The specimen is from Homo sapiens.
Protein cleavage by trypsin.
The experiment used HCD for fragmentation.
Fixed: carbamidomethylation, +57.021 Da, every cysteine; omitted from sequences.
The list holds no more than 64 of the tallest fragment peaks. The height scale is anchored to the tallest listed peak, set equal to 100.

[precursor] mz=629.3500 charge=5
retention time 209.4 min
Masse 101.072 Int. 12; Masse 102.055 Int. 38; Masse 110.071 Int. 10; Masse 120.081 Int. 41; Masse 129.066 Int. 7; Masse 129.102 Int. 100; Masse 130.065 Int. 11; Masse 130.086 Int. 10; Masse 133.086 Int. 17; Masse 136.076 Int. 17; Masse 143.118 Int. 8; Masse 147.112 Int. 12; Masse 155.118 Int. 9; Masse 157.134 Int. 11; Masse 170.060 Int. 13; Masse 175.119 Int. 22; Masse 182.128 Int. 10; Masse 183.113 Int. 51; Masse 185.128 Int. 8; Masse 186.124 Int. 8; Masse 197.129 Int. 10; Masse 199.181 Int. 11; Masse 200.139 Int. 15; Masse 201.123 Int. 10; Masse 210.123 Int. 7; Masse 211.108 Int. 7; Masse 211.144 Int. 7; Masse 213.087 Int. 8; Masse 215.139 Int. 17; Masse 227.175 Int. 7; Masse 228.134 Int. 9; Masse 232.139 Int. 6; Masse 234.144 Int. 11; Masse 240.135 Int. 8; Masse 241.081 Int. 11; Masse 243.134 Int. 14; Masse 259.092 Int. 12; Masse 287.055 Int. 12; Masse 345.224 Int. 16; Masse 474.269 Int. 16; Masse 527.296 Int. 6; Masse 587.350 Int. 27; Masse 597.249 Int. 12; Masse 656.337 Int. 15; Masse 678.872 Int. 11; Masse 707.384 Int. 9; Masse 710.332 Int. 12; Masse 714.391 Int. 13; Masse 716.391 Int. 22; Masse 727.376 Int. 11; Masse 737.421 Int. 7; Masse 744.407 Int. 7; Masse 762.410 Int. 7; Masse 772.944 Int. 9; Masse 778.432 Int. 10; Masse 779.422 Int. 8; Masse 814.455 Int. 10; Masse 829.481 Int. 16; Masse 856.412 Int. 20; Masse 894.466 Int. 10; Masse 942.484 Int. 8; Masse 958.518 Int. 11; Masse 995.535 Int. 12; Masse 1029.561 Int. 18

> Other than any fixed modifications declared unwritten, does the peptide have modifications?
Modifications to report: none.

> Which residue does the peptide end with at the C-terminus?
Arginine (R)

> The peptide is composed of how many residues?
Its length is 29 residues.

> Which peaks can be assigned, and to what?
101.072,a1
102.055,immonium E
120.081,immonium F
175.119,y1
200.139,a2
210.123,b2-H2O
211.108,b2-NH3
228.134,b2
232.139,y2
345.224,y3
474.269,y4
587.350,y5
597.249,b5-H2O
678.872,y13++
710.332,b6-H2O
714.391,y14++
716.391,y6
744.407,y21+++
778.432,y15++
829.481,y7
894.466,b8-H2O
958.518,y8
995.535,y19++
1029.561,y9

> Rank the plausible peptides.
1) QVEEEILALKASFEKAAAGKAELELELGR	very likely, 90%

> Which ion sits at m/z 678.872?
Peak m/z 678.872 -> y13++: the last 13 residues (AAGKAELELELGR), charge 2+.

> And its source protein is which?
Plectin (PLEC, Q15149), residues 2059 to 2087.

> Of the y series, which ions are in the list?
y1, y2, y3, y4, y5, y6, y7, y8, y9, y13, y14, y15, y19 and y21.

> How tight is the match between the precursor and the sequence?
Theoretical m/z = 629.3457, thus error = +6.8 ppm.